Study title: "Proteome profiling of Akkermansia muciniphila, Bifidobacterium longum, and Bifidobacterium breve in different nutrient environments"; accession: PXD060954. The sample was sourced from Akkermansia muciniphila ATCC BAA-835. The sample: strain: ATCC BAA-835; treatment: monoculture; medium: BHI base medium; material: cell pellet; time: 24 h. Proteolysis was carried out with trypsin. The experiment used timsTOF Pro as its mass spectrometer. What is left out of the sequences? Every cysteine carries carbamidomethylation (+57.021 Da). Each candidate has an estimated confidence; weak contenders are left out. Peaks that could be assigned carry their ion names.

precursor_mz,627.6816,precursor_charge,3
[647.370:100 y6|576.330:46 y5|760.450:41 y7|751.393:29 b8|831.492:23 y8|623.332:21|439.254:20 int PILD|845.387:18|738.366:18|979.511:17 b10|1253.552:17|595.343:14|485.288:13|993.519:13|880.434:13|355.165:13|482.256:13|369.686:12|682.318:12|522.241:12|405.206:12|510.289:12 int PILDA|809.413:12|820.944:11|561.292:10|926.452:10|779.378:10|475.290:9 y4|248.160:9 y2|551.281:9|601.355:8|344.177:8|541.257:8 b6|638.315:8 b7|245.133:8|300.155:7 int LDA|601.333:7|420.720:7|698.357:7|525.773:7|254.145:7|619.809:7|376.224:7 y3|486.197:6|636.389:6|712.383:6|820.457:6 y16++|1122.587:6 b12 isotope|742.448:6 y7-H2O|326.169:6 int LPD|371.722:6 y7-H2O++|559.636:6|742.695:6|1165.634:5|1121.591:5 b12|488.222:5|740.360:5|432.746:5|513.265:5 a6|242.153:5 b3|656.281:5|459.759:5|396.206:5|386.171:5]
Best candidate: AGLPDSPILDAAIATVQTK
How sure: 0.99
Other possibilities: -
PTMs: none
Chemical formula: C83H141N21O28
Theoretical neutral mass: 1880.0255 Da
Matched intensity: 49%
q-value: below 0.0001
Taxon: Akkermansia muciniphila
Observed mass: 1880.023 Da